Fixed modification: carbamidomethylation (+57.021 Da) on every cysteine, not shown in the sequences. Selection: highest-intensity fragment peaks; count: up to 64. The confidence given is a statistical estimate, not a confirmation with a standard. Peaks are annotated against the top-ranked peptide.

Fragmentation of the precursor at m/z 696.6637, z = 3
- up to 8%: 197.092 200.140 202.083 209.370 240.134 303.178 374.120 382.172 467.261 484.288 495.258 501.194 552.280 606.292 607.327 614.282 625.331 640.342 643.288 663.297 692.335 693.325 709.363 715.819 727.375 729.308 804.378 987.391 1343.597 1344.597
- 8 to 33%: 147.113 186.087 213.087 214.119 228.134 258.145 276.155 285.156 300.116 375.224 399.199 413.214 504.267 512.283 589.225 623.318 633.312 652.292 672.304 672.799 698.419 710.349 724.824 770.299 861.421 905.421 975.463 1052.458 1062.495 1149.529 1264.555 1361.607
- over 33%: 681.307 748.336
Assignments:
ion	m/z
y1	147.113
y2	276.155
y3	375.224
y4	504.267
y5	633.312
y6	748.336
y7	861.421
y8	975.463
y9	1062.495
y10	1149.529
y11	1264.555
y12	1361.607
y12(2+)	681.307
y13(2+)	724.824
b2	214.119
b3	285.156
b4	399.199
b5	512.283
b7	640.342
b8	727.375
y2-18	258.145
y12-18	1343.597
y12-18(2+)	672.304
y12-17(2+)	672.799
y13-18(2+)	715.819
b2-17	197.092
b4-17	382.172
b5-17	495.258
b6-17	552.280
b7-17	623.318
b8-18	709.363
b8-17	710.349
a5	484.288
int. NA	186.087
int. NI-28	200.140
int. SN	202.083
int. PN[Deamidated]	213.087
int. NI	228.134
int. DEE	374.120
int. NANI	413.214
int. PN[Deamidated]SSN	501.194
int. PN[Deamidated]SSNI	614.282
y12-18 13C	1344.597
Proposed sequence: VNANIGASPN[Deamidated]SSNIDEEVEK (98%)
Mods: deamidation on N10 | Elemental formula: C85H138N24O37 | Monoisotopic mass: 2086.9655 Da | Precursor mass error: +1.8 ppm | Share of listed intensity explained: 78% | Bond coverage: 17 of 19 | Taxon: Synechocystis sp. | Neutral mass: 2086.969 Da

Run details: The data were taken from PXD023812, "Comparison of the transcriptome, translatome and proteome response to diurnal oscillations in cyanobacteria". Sample source (organism): Synechocystis sp. PCC 6803 substr. GT-I. The protein sample was treated with trypsin for digestion. Instrument: Q Exactive HF (fragmentation by HCD).